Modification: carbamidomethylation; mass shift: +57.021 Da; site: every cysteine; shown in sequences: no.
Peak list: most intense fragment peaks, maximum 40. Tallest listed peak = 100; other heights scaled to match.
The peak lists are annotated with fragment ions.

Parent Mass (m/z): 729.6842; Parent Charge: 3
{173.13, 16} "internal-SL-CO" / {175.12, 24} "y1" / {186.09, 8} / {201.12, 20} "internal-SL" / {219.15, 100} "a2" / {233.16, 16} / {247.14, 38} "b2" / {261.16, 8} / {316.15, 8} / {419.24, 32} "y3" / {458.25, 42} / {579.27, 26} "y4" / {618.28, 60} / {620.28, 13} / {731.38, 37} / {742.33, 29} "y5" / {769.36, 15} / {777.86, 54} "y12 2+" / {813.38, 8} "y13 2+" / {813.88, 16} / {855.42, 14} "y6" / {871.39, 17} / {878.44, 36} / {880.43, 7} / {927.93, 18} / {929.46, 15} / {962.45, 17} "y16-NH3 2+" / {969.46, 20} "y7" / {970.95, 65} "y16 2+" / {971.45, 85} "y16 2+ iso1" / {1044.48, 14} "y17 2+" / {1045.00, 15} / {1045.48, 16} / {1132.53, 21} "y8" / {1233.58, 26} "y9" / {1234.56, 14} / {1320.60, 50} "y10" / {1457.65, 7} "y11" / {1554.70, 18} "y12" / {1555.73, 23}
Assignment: VFSLDAPHSTYNLYCPFR
Match probability: 0.99
Competing matches: none found
Chemical formula: C101H143N25O28S
Monoisotopic mass: 2186.0255 Da
Intensity explained: 64%
Bonds covered: 14 of 17
From protein: Syntaxin-binding protein 2 (STXBP2, Q15833)
Position in protein: 144-161
Protein's organism: Homo sapiens
Precursor neutral mass: 2186.031 Da

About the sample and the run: Derived from Homo sapiens. Sample conditions: material: peripheral blood mononuclear cell nuclear extract; treatment: none (nuclear proteome); extract: nuclear extract, FASP digest; method: label-free, SAX fractionation; fraction: SAX pH 5. The fragmentation method was HCD.